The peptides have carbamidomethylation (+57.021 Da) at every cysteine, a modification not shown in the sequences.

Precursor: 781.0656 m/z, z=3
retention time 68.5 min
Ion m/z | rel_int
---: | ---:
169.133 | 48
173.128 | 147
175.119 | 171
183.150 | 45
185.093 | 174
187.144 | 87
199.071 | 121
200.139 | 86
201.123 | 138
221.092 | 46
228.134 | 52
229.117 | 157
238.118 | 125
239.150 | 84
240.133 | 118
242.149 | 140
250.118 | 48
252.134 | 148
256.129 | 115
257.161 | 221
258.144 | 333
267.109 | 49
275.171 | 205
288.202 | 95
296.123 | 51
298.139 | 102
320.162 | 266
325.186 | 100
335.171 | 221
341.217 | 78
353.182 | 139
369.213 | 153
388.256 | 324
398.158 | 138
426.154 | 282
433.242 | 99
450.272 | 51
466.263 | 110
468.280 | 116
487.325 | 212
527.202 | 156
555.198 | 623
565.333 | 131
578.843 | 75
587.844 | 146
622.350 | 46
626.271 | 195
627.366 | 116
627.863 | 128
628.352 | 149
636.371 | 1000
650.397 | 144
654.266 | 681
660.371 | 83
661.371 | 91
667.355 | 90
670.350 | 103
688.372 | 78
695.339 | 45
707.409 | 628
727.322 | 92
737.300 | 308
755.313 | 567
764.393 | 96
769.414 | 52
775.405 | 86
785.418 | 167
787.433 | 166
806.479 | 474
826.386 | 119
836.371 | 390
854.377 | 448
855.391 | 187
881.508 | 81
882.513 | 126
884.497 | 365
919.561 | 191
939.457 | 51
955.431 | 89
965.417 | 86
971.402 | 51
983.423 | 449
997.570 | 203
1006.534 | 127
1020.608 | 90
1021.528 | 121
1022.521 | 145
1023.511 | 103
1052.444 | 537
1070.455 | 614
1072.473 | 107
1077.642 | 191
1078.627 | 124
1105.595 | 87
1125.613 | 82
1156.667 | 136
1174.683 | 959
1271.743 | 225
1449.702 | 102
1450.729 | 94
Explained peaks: 275.17 -> y2; 388.26 -> y3; 487.33 -> y4; 707.41 -> y6; 806.48 -> y7; 919.56 -> y8; 1020.61 -> y9; 1174.68 -> y11; 587.84 -> y11(2+); 1271.74 -> y12; 636.37 -> y12(2+); 426.15 -> b4; 555.20 -> b5; 654.27 -> b6; 755.31 -> b7; 854.38 -> b8; 983.42 -> b9; 1070.46 -> b10; 257.16 -> y2-H2O; 258.14 -> y2-NH3; 1156.67 -> y11-H2O; 578.84 -> y11-H2O(2+); 627.37 -> y12-H2O(2+); 627.86 -> y12-NH3(2+); 737.30 -> b7-H2O; 836.37 -> b8-H2O; 965.42 -> b9-H2O; 1052.44 -> b10-H2O; 398.16 -> a4; 527.20 -> a5; 626.27 -> a6; 727.32 -> a7; 826.39 -> a8; 955.43 -> a9; 173.13 -> int(VT-CO); 185.09 -> int(SP); 201.12 -> int(VT); 221.09 -> int(GY); 229.12 -> int(EV); 238.12 -> int(PGT-H2O); 242.15 -> int(LQ); 252.13 -> int(PPG); 256.13 -> int(PGT); 267.11 -> int(HE); 320.16 -> int(VGY); 341.22 -> int(VLQ); 353.18 -> int(PPGT); 369.21 -> int(PGTL); 433.24 -> int(LVGY); 466.26 -> int(PPGTL); 468.28 -> int(PGTLV); 565.33 -> int(PPGTLV)
Match: GCAHEVTVESPPGTLVGYVLQK - 99%
Molecular formula: C103H165N27O33S
Theoretical neutral mass: 2340.1784 Da
Intensity explained: 72%
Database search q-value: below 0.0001
Neutral mass: 2340.175 Da
Stretches of unproven order: G1-H4, P12-G13, G17-Y18, Q21-K22

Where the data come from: The material is from Dreissena polymorpha. Enzyme used for proteolysis: trypsin. Acquired on Q Exactive.